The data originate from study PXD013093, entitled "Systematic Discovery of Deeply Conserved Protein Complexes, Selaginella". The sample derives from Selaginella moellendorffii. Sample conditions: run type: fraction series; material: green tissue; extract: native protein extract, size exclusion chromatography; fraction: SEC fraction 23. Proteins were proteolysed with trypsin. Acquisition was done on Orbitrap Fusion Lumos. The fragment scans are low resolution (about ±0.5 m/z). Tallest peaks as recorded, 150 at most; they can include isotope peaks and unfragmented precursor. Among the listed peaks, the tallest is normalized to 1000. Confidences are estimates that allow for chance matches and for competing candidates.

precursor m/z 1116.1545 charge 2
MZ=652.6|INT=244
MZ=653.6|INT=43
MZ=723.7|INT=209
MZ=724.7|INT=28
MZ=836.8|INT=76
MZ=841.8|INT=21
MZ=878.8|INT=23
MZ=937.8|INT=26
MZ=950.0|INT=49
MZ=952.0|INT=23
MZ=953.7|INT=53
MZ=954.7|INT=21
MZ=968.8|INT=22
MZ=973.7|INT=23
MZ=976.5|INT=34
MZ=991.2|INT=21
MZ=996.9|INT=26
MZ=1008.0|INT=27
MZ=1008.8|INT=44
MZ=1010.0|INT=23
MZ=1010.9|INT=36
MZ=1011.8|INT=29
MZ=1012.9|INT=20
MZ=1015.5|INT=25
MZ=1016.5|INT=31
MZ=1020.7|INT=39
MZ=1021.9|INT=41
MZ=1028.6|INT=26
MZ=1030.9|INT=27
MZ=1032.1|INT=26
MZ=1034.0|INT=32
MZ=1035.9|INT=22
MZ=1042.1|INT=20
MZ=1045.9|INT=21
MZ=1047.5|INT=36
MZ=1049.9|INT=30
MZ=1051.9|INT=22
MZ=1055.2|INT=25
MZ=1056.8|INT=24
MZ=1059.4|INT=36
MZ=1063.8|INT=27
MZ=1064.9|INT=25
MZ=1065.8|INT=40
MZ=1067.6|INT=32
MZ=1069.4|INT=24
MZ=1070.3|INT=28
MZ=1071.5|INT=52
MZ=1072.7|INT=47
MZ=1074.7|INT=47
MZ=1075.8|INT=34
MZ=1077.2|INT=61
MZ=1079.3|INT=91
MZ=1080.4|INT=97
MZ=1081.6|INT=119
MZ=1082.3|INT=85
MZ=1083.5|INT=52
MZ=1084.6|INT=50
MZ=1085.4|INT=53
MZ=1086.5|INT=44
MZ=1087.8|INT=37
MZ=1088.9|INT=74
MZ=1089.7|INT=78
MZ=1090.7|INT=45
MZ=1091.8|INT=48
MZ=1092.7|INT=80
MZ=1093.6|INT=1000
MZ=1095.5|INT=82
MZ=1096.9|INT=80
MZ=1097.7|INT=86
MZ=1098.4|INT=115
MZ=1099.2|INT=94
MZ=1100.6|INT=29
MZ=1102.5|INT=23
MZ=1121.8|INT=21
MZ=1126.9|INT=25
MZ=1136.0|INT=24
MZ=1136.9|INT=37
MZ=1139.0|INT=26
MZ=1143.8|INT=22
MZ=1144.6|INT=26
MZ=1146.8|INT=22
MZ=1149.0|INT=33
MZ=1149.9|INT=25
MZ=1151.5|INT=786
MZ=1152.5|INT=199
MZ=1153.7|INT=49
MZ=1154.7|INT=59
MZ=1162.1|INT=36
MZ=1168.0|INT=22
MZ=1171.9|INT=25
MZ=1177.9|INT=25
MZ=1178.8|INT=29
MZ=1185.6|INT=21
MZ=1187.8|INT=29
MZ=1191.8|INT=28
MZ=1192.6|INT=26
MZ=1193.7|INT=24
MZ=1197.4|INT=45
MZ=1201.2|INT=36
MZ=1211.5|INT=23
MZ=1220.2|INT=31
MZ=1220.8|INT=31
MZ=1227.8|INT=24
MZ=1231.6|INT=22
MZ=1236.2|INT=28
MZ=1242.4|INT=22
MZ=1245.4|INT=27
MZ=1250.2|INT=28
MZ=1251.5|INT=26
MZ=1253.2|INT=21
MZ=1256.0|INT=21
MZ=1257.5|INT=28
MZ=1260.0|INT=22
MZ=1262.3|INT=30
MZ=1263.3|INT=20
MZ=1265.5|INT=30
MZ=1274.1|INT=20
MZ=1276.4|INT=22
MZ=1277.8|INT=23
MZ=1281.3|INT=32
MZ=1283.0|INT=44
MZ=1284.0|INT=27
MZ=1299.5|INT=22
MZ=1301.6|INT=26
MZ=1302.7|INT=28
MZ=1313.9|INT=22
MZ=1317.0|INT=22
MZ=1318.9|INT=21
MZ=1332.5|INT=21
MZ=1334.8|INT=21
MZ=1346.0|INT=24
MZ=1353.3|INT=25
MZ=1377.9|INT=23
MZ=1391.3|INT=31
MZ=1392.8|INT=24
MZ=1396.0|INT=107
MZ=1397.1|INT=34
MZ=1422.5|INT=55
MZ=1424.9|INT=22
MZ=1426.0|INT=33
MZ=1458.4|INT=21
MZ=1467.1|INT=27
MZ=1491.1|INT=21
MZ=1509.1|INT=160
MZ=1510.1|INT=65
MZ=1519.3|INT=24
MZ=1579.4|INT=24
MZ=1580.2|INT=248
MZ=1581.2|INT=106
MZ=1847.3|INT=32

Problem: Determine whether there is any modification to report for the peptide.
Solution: No, nothing to report.

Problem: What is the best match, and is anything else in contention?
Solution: LGEVLISEELQALLAPAVLPR
P(correct): 0.99

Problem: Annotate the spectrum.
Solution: 652.6 = y6, 653.6 = y6 iso1, 723.7 = y7, 724.7 = y7 iso1, 836.8 = y8, 841.8 = b8, 1065.8 = b10-H2O, 1149.0 = y11, 1149.9 = y11 iso1, 1283.0 = b12, 1284.0 = b12 iso1, 1377.9 = b13-H2O, 1396.0 = b13, 1397.1 = b13 iso1, 1491.1 = b14-H2O, 1509.1 = b14, 1510.1 = b14 iso1, 1580.2 = b15, 1581.2 = b15 iso1, 1847.3 = b18

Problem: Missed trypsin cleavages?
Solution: No, none.

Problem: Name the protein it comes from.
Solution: Plastid lipid-associated protein/fibrillin conserved domain-containing protein (SELMODRAFT_422148, D8SHH7), residues 162 to 182.

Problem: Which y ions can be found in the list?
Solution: y6, y7, y8 and y11.

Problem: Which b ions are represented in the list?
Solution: b8, b12, b13, b14, b15 and b18.